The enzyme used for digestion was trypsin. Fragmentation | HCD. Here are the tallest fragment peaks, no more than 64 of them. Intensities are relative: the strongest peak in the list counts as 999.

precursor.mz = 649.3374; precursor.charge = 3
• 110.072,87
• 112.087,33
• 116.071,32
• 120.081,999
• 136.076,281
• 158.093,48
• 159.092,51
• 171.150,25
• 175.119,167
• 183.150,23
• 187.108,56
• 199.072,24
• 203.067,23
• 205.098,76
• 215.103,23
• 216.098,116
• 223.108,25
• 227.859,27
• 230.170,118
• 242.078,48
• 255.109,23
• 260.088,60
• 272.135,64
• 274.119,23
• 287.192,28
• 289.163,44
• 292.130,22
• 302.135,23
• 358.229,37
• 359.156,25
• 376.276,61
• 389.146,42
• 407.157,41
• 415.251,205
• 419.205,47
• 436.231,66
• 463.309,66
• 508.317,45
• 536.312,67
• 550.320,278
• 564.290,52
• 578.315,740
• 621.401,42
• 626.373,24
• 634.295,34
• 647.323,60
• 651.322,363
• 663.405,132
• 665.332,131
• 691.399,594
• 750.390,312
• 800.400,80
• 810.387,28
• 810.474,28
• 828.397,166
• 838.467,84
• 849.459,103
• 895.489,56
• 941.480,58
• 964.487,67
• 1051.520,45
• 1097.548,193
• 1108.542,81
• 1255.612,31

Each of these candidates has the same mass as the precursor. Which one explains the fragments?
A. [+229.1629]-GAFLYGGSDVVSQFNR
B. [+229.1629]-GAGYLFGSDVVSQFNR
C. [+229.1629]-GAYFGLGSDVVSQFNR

Answer: B, [+229.1629]-GAGYLFGSDVVSQFNR. Count of matched b and y ions: 15 for A, 19 for B and 15 for C.

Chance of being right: 99%
Identified fragments: 112.087 = immonium R-NH3; 120.081 = immonium F; 136.076 = immonium Y; 158.093 = y(1)-NH3; 175.119 = y(1); 187.108 = VS internal; 203.067 = SD internal; 205.098 = FG internal; 215.103 = DV internal; 216.098 = SQ internal; 230.170 = tag ion; 242.078 = GSD-H2O internal; 260.088 = GSD internal; 272.135 = y(2)-NH3; 287.192 = b(1); 289.163 = y(2); 292.130 = AGY internal; 302.135 = SDV internal; 358.229 = b(2); 359.156 = GSDV internal; 407.157 = FGSD internal; 415.251 = b(3); 419.205 = y(3)-NH3; 436.231 = y(3); 550.320 = a(4); 564.290 = y(4); 578.315 = b(4); 634.295 = y(5)-NH3; 651.322 = y(5); 663.405 = a(5); 691.399 = b(5); 750.390 = y(6); 810.474 = a(6); 838.467 = b(6); 849.459 = y(7); 895.489 = b(7); 964.487 = y(8); 1051.520 = y(9); 1097.548 = b(9); 1108.542 = y(10); 1255.612 = y(11)